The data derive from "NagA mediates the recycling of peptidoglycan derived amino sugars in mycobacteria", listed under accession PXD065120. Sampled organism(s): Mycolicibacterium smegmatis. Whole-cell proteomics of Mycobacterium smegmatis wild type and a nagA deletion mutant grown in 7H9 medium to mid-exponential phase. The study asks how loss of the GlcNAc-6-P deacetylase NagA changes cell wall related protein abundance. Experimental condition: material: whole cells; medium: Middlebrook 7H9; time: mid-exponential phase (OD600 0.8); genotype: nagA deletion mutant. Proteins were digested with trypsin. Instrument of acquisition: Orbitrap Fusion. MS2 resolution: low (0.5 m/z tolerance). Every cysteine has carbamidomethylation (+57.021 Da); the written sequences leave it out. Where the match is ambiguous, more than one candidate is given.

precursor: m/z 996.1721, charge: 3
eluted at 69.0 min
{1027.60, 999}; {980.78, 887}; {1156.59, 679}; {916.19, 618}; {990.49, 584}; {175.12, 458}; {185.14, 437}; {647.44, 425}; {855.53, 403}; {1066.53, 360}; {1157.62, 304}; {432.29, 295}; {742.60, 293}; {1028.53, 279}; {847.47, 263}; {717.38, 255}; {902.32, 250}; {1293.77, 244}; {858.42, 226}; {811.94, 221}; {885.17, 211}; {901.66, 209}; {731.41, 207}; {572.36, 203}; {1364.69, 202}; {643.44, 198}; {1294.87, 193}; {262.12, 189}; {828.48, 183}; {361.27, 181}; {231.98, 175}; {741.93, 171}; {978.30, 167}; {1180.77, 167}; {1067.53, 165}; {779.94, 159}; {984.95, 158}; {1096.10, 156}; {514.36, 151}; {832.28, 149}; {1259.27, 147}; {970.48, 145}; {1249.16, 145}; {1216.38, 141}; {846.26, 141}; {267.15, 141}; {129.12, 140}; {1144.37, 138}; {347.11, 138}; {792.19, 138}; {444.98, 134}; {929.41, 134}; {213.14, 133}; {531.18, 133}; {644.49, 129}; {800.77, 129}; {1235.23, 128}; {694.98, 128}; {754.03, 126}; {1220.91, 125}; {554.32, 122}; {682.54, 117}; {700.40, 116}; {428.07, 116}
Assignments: y1 = 175.12; y10 2+ = 514.36; y5-H2O = 554.32; y5 = 572.36; y6 = 643.44; y12 2+ = 647.44; y7 = 742.60; y15 2+ = 792.19; b14 2+ = 811.94; b7 = 828.48; b15 2+ or y16-H2O 2+ = 847.47; y8 = 855.53; y17 2+ = 885.17; b16 2+ = 916.19; y9 = 970.48; b17 2+ = 980.78; p-H2O 3+ = 990.49; y10 = 1027.60; y10 isotope = 1028.53; b19 2+ = 1066.53; y11 = 1156.59; y11 isotope = 1157.62; y12 = 1293.77; y12 isotope = 1294.87; y13 = 1364.69
Proposed peptides:
1) LRDAENEKVYGEFAAHEGDIVAGVIQR, 99%
Modifications: none
Formula: C130H204N38O43
Precursor error: +0.0 ppm
Explained intensity: 57%
Cleavages seen: 13 of 26
Organism: Mycolicibacterium smegmatis
Stretches of unproven order: L1-E7, K8-Y10, G11-E12, F13-A14, G23-Q26